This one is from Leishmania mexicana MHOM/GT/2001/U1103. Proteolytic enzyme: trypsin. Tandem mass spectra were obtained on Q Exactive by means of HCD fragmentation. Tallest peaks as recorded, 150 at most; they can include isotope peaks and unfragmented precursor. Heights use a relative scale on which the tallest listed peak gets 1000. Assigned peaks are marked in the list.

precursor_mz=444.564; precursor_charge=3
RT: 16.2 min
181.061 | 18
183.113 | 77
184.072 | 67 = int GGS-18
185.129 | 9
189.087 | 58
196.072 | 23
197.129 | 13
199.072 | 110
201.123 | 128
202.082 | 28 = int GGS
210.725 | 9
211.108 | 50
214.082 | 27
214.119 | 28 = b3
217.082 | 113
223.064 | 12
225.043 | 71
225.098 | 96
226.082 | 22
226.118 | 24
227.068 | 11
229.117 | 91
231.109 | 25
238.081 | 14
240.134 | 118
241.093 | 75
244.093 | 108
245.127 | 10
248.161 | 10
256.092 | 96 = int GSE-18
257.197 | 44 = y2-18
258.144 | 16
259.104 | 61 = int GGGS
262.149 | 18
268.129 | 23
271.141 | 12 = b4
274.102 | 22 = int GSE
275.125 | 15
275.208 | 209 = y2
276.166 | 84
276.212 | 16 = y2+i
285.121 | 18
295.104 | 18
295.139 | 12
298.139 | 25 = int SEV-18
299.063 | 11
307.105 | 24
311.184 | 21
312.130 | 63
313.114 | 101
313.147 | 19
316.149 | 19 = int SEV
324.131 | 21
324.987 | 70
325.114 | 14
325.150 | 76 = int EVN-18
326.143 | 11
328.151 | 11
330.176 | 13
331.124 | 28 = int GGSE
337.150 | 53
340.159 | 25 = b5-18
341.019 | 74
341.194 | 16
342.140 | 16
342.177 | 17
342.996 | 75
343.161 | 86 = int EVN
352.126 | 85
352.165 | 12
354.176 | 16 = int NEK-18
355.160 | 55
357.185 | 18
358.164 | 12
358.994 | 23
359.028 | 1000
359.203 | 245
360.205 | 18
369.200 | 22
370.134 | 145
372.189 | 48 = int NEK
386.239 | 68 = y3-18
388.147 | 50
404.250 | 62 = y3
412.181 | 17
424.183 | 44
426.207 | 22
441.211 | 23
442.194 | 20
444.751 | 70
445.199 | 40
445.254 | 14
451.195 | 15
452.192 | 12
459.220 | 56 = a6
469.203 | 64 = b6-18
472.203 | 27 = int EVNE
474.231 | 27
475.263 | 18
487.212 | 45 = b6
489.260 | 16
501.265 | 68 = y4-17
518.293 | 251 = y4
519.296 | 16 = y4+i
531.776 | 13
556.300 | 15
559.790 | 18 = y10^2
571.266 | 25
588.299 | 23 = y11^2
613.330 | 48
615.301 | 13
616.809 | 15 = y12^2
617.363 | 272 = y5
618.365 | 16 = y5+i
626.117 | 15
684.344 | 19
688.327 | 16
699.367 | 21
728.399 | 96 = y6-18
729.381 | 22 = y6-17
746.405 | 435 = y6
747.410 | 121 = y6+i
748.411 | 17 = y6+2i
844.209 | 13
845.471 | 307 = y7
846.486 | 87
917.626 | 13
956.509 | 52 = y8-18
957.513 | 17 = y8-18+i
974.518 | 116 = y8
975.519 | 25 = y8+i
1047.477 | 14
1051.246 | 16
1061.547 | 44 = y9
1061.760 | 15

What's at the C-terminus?
Lysine (K).

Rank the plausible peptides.
* VGGGSEVEVNEKK (0.99)

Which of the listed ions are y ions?
y2, y3, y4, y5, y6, y7, y8, y9, y10, y11 and y12.

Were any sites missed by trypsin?
1 left uncut: after K12.